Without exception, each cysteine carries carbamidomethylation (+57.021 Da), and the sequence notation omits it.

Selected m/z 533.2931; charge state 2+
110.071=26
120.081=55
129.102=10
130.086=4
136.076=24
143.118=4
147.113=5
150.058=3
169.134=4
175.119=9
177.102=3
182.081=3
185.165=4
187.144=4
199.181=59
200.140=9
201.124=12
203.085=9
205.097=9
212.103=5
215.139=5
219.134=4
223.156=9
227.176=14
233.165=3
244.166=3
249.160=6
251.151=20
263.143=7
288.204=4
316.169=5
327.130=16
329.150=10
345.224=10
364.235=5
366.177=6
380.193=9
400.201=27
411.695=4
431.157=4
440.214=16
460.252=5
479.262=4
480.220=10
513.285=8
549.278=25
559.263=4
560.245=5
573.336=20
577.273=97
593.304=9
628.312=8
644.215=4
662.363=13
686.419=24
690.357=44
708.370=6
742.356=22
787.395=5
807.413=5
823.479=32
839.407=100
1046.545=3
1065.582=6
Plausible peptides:
  ILPNDIHIM - 99%
Modified residues: none
Elemental formula: C48H80N12O13S
Calculated mass: 1064.5689 Da
Explained intensity: 53%
Backbone bonds with an ion: 7 of 8
Neutral mass: 1064.572 Da
What each peak is: y1 (150.058) | y2 (263.143) | y3 (400.201) | y4 (513.285) | y5 (628.312) | y6 (742.356) | y7 (839.407) | b2 (227.176) | y7-17^2 (411.695) | a2 (199.181) | prec (1065.582) | internal PND (327.130) | internal IHI (364.235) | internal DIH (366.177) | internal LPND (440.214) | internal DIHI (479.262) | internal NDIH (480.220) | internal PNDIH (577.273) | internal PNDIHI (690.357) | imm. H (110.071)

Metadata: Peptides were generated by digestion with trypsin. These spectra were measured on Orbitrap Exploris 480.